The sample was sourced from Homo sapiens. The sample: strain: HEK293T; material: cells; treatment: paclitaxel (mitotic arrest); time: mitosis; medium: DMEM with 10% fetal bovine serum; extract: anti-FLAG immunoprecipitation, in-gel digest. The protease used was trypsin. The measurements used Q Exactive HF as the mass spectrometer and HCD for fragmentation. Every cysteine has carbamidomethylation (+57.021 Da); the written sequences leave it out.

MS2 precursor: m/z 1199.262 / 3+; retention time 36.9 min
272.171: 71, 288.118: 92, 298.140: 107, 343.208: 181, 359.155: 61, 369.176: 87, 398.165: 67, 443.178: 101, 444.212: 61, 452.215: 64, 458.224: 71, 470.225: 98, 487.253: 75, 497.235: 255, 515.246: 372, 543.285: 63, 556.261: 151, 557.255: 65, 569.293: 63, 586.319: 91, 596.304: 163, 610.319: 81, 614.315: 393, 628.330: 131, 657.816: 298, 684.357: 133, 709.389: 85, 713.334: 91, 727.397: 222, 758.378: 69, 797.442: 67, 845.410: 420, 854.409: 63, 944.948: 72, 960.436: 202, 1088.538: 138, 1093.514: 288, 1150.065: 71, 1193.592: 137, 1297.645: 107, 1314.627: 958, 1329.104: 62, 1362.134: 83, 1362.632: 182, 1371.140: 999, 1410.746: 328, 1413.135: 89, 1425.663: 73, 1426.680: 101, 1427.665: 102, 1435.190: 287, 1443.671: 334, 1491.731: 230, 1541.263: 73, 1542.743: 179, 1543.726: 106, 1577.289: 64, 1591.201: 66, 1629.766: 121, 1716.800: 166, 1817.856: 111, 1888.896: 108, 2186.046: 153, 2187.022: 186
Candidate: GVSEAAVLKPSEELPAEATSSVEPEKDSGSAAEAPR, high, 99%
Protein: SR-related and CTD-associated factor 4 (SCAF4, O95104); Neutral mass: 3594.764 Da; Residues whose order the peaks leave open: G1-A5, P10-E13, P15-E17, P24-E25, G29-S30, A32-E33, P35-R36
Explained peaks: [(272.17, "y2"), (288.12, "int(SEA)"), (298.14, "int(PAE)"), (343.21, "y3"), (359.16, "int(SEAA)"), (369.18, "int(PAEA)"), (443.18, "int(PSEE)"), (444.21, "b5"), (470.23, "int(PEKD)"), (487.25, "a6"), (497.24, "b6-H2O"), (515.25, "b6"), (543.29, "y5"), (556.26, "int(PSEEL)"), (557.26, "int(PEKDS)"), (586.32, "a7"), (596.30, "b7-H2O"), (614.32, "b7"), (657.82, "y13++"), (709.39, "b8-H2O"), (713.33, "y14-H2O++"), (727.40, "b8"), (758.38, "y8"), (845.41, "y9"), (944.95, "y19++"), (960.44, "y10"), (1088.54, "y11"), (1093.51, "y22++"), (1150.07, "y23++"), (1193.59, "prec-NH3+++"), (1314.63, "y13"), (1362.13, "y27-H2O++"), (1362.63, "y27-NH3++"), (1371.14, "y27++"), (1410.75, "b14"), (1425.66, "y14-H2O"), (1426.68, "y28-NH3++"), (1435.19, "y28++"), (1443.67, "y14"), (1491.73, "b30++"), (1541.26, "y30++"), (1542.74, "y15"), (1629.77, "y16"), (1716.80, "y17"), (1817.86, "y18"), (1888.90, "y19")]